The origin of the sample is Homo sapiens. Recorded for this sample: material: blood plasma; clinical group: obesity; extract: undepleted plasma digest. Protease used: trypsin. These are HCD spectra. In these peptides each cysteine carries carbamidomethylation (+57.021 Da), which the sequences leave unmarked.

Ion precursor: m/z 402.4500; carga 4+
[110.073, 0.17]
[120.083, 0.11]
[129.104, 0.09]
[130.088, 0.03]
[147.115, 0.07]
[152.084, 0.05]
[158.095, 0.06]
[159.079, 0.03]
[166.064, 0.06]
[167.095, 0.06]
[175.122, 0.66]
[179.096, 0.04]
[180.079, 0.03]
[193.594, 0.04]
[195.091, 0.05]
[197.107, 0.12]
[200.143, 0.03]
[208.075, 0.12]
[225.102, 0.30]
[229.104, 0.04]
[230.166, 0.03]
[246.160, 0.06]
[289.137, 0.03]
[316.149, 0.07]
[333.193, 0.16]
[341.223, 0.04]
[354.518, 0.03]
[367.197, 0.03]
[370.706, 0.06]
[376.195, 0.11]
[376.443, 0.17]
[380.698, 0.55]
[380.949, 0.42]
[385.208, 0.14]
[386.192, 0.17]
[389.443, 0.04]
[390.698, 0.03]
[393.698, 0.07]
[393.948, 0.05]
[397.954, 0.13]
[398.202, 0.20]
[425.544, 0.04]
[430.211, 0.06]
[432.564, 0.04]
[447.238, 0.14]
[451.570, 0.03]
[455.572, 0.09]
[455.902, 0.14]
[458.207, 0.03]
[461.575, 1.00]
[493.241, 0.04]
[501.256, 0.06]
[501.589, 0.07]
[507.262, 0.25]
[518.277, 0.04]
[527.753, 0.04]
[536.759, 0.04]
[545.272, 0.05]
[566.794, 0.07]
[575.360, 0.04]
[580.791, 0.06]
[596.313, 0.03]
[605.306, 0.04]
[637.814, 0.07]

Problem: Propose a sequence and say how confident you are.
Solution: SHSSSRRGFSANSAR - 99%

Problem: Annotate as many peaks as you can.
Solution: 110.073 = Imm-H, 120.083 = Imm-F, 158.095 = y1-NH3, 159.079 = internal-SA, 175.122 = y1, 197.107 = a2, 225.102 = b2, 246.160 = y2, 333.193 = y3, 380.698 = y14⁴⁺, 380.949 = y14⁴⁺ M+1, 397.954 = parent-H2O⁴⁺, 398.202 = parent-NH3⁴⁺, 425.544 = b12³⁺, 430.211 = y4-NH3, 432.564 = y12³⁺, 447.238 = y4, 461.575 = y13³⁺, 493.241 = b9-NH3²⁺, 507.262 = y14³⁺, 518.277 = y5, 536.759 = b10-NH3²⁺, 545.272 = b10²⁺, 580.791 = b11²⁺, 596.313 = y11-NH3²⁺, 605.306 = y6, 637.814 = b12²⁺